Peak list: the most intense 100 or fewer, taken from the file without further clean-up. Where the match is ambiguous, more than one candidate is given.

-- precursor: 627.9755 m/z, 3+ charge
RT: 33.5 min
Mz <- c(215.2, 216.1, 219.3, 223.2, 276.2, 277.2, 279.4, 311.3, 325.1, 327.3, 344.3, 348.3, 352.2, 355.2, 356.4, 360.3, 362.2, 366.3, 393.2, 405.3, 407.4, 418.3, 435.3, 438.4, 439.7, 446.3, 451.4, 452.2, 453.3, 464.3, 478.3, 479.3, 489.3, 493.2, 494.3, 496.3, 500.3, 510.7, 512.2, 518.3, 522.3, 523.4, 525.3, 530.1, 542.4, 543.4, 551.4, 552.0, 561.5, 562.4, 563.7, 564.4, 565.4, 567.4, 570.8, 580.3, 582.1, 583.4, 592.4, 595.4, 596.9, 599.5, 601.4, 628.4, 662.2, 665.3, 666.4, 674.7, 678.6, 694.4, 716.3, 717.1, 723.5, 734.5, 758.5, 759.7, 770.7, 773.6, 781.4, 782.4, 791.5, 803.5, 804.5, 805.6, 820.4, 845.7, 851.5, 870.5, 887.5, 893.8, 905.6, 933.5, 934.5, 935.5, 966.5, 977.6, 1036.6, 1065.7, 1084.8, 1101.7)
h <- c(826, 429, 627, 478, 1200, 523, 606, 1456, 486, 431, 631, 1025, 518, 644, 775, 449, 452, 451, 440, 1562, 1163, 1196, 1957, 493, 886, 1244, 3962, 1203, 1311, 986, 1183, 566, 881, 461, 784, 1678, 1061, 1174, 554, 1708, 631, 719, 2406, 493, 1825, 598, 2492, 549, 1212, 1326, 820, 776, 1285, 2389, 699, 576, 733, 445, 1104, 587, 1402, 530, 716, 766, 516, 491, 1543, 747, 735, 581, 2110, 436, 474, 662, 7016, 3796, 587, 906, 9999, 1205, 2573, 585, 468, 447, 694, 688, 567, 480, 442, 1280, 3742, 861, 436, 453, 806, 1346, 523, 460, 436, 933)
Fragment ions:
m/z 405.3: y3
m/z 453.3: y8²⁺
m/z 500.3: y4-H2O
m/z 518.3: y4
m/z 542.4: y10-H2O²⁺
m/z 551.4: y10²⁺
m/z 567.4: b2
m/z 601.4: y5-H2O
m/z 666.4: b3
m/z 734.5: y6
m/z 781.4: b4
m/z 782.4: b4+i
m/z 791.5: y7
m/z 905.6: y8
m/z 977.6: b6
m/z 1101.7: y10
Top candidate: (itraq8)-DM(ox)VDPVNGDTLTER - secure, 99%
Modified residues: an iTRAQ 8-plex tag on the N-terminus and oxidation on M2 | Formula: C70[13C]7H128N21[15N]O30S | Theoretical neutral mass: 1880.9093 Da | Error: -2.4 ppm | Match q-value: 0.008 | Measured neutral mass: 1880.905 Da

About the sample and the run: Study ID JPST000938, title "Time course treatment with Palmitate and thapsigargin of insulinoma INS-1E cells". The sample was sourced from Rattus rattus. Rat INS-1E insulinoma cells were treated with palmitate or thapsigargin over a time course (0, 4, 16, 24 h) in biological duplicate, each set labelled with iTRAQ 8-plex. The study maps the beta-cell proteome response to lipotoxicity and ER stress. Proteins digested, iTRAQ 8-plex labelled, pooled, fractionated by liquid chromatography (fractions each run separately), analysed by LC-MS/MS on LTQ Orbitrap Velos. Experimental condition: material: INS-1E insulinoma cells; strain: INS-1E. The enzyme used for digestion was trypsin. Mass spectrometer LTQ Orbitrap Velos, fragmentation CID. Expect fragment mass errors of up to 0.5 m/z.